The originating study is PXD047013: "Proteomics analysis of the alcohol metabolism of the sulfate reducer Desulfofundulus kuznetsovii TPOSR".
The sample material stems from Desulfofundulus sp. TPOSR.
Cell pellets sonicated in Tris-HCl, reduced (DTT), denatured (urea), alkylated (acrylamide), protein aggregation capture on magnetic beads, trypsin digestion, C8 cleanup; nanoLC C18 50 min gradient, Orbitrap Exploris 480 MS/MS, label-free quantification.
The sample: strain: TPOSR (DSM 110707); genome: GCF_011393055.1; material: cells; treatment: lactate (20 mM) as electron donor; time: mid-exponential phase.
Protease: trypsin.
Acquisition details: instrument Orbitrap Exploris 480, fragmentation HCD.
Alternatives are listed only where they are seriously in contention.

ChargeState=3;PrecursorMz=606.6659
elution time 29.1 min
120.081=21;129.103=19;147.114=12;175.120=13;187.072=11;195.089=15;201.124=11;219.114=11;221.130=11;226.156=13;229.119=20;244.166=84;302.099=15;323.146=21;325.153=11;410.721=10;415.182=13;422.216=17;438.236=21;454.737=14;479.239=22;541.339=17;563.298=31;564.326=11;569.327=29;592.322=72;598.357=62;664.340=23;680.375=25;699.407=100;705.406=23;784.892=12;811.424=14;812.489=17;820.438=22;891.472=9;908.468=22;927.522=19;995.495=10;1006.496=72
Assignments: 147.114 is y1, 244.166 is y2, 541.339 is y5, 598.357 is y6, 699.407 is y7, 812.489 is y8, 927.522 is y9, 195.089 is b2, 323.146 is b3, 422.216 is b4, 479.239 is b5, 592.322 is b6, 705.406 is b7, 820.438 is b8, 410.721 is b8++, 891.472 is b9, 1006.496 is b10, 129.103 is y1-H2O, 226.156 is y2-H2O, 564.326 is a6, 187.072 is internal DA, 201.124 is internal SI, 229.119 is internal LD, 302.099 is internal DAD, 415.182 is internal LDAD
Top candidate: GHQVGILDADITGPSIPK
Probability: 99%
PTMs: none | Calculated monoisotopic mass: 1816.9683 Da | Explained intensity: 73% | Bond coverage: 14 of 17 | Protein match: Iron-sulfur cluster carrier protein (SAMN02745219_02247, A0A1M6I8I4) | Measured neutral mass: 1816.976 Da